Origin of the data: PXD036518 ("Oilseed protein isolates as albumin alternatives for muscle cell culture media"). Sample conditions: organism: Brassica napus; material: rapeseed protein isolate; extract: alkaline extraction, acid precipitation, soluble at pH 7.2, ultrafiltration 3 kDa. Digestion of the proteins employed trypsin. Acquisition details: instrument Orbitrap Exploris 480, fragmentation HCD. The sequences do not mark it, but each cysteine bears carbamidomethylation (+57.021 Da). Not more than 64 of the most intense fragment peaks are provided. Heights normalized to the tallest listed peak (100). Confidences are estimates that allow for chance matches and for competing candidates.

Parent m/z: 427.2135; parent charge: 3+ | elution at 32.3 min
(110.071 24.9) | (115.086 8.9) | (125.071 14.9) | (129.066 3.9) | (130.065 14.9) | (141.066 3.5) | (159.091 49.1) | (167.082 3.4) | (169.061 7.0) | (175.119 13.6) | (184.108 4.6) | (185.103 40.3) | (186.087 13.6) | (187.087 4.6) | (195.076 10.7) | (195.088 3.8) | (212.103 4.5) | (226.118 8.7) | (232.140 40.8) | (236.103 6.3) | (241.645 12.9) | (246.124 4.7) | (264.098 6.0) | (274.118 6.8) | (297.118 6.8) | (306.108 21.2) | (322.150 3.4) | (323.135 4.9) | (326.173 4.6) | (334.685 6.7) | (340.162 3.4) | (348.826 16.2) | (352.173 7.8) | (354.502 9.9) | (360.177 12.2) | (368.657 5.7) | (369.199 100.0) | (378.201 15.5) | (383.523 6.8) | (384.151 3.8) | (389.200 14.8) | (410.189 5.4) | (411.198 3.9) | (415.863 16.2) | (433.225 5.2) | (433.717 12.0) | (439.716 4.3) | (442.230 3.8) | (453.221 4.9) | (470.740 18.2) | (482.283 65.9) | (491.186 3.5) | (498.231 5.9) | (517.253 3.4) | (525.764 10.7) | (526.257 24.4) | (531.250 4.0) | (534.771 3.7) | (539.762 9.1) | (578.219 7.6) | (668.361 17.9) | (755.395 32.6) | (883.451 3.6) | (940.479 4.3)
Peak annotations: 175.119 y1 +R, 232.140 y2 +G, 369.199 y3 +H, 185.103 y3(2+), 482.283 y4 +L, 241.645 y4(2+), 668.361 y5 +W, 334.685 y5(2+), 755.395 y6 +S, 378.201 y6(2+), 883.451 y7 +Q, 442.230 y7(2+), 940.479 y8 +G, 470.740 y8(2+), 534.771 y9(2+) +Q, 389.200 y10(3+) +P, 212.103 b2 +NP, 340.162 b3 +Q, 352.173 y3-17, 326.173 y5-17(2+), 433.225 y7-18(2+), 433.717 y7-17(2+), 525.764 y9-18(2+), 526.257 y9-17(2+), 195.076 b2-17, 322.150 b3-18, 323.135 b3-17, 184.108 a2, 186.087 internal QG, 195.088 internal HG, 226.118 internal PQ, 246.124 internal SW-28, 274.118 internal SW, 411.198 internal PQGQ, 498.231 internal PQGQS, 110.071 immonium H, 159.091 immonium W
Interpretation: NPQGQSWLHGR
Reliability: 0.99
Modifications: none
Mass error: -2.4 ppm
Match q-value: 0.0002
Measured neutral mass: 1278.619 Da
Order not shown by the fragments: none